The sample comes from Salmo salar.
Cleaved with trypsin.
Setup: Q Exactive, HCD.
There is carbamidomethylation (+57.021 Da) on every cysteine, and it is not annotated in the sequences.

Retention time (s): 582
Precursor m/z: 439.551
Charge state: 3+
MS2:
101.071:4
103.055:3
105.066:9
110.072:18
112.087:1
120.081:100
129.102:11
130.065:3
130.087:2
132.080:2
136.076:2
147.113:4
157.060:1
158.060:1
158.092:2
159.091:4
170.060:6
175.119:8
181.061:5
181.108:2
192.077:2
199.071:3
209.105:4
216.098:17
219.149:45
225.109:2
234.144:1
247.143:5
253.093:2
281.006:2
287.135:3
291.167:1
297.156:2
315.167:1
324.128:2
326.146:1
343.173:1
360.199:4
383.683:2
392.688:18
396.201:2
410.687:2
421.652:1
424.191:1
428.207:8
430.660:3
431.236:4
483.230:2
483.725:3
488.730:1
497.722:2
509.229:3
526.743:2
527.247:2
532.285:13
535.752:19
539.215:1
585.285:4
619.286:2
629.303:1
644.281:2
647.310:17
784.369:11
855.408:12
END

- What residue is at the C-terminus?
  Arginine, symbol R.

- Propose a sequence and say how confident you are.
  FVSQAHDTAGQR - 99%

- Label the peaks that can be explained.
  175.119 (y1 +R); 360.199 (y3 +GQ); 431.236 (y4 +A); 532.285 (y5 +T); 647.310 (y6 +D); 784.369 (y7 +H); 392.688 (y7^2+); 855.408 (y8 +A); 428.207 (y8^2+); 535.752 (y10^2+ +SQ); 585.285 (y11^2+ +V); 247.143 (b2 +FV); 158.092 (y1-NH3); 343.173 (y3-NH3); 629.303 (y6-H2O); 383.683 (y7-H2O^2+); 483.230 (y9-H2O^2+); 483.725 (y9-NH3^2+); 526.743 (y10-H2O^2+); 219.149 (a2); 181.108 (AH-CO internal); 209.105 (AH internal); 216.098 (SQ internal); 253.093 (HD internal); 287.135 (SQA internal); 297.156 (VSQ-H2O internal); 315.167 (VSQ internal); 324.128 (AHD internal); 424.191 (SQAH internal); 101.071 (Q immonium); 110.072 (H immonium); 112.087 (R-NH3 immonium); 120.081 (F immonium); 527.247 (y10-H2O^2+ iso1)

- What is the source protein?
  Apolipoprotein Eb (LOC106605689, A0A1S3RXT3), residues 230 to 241.

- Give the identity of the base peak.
  The ion F immonium accounts for m/z 120.081: the immonium ion of phenylalanine.

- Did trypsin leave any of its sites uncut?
  Zero.